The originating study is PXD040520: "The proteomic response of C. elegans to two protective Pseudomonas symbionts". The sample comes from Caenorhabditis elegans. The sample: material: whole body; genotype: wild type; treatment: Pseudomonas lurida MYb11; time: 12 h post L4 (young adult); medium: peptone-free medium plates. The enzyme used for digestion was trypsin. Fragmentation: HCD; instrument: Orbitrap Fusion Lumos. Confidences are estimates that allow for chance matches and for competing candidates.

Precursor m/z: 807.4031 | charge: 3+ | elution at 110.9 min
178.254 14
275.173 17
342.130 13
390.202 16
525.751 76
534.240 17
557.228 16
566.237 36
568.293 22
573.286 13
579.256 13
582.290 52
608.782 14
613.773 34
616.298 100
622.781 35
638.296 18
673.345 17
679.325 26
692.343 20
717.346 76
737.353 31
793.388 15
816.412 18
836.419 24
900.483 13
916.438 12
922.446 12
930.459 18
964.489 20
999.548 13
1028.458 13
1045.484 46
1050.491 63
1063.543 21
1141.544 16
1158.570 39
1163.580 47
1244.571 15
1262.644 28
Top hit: TGPEGHITQELVLDNVTPEDAGK [confident, 99%]
Modified residues: none
Chemical formula: C103H166N28O39
Calculated monoisotopic mass: 2419.1867 Da
Bond coverage: 13 of 22
Protein: Muscle M-line assembly protein unc-89 (unc-89, O01761)
Residues: 2939-2961
Protein's organism: Caenorhabditis elegans
Neutral mass: 2419.187 Da
Peak assignments: 275.173: y3; 342.130: int PED; 390.202: y4; 525.751: b10 2+; 573.286: b11-H2O 2+; 579.256: b6; 582.290: b11 2+; 616.298: y6; 692.343: b7; 717.346: y7; 793.388: b8; 816.412: y8; 930.459: y9; 1028.458: y10-NH3; 1045.484: y10; 1050.491: b10; 1141.544: y11-NH3; 1158.570: y11; 1163.580: b11; 1262.644: b12